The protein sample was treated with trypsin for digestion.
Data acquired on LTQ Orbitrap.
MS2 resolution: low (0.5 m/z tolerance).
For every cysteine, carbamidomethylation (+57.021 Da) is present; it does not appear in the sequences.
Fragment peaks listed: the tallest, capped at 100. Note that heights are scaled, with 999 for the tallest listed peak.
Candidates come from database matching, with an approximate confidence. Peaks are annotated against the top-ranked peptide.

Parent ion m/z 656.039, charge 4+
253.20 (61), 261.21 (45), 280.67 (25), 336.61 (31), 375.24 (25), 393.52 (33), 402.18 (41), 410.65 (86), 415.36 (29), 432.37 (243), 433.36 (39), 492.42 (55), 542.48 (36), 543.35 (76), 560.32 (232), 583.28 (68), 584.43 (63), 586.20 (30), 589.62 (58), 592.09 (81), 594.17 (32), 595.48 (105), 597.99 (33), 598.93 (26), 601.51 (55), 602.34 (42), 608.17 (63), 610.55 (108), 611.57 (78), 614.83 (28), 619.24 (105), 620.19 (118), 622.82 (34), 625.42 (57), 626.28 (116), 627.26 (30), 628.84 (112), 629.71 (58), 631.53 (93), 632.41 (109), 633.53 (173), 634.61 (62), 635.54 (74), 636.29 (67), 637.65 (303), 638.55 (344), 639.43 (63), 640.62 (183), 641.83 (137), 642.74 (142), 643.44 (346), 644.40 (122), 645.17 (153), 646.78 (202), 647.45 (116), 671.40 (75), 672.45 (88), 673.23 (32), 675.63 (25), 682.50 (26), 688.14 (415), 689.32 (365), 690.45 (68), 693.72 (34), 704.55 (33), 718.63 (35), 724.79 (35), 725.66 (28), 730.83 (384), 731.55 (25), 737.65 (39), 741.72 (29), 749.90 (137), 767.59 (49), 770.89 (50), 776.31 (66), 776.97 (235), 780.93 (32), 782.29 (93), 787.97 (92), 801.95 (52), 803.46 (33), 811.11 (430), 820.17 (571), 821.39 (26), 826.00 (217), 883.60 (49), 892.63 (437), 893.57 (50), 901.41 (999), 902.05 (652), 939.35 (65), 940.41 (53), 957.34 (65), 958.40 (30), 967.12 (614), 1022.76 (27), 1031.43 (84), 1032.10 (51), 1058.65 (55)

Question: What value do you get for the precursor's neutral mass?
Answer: Computed: 2620.127 Da. Method: (m/z − 1.00728) × 4.

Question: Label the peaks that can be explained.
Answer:
y_2	261.21
y_3	375.24
y_7^2+	410.65
y_4	432.37
y_4 isotope	433.36
y_5	560.32
b_18^3+	645.17
b_12^2+	646.78
b_19^3+	688.14
b_20^3+	730.83
b_21^3+	749.90
b_22^3+	787.97
b_16-H2O^2+	811.11
b_16^2+ or y_7	820.17
b_17-H2O^2+	892.63
b_17^2+	901.41
b_18^2+	967.12
b_19^2+	1031.43

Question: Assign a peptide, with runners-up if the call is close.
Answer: FESSINTHPHAADGSSYMEQGNNK (0.99)

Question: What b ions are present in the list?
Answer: b12, b17, b18, b19, b20, b21 and b22.

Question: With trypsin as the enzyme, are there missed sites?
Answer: Missed cleavages: none.

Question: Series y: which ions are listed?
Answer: y2, y3, y4, y5 and y7.

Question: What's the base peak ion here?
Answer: Ion b_17^2+ is the peak at m/z 901.41: the first 17 residues (FESSINTHPHAADGSSY), charge 2+.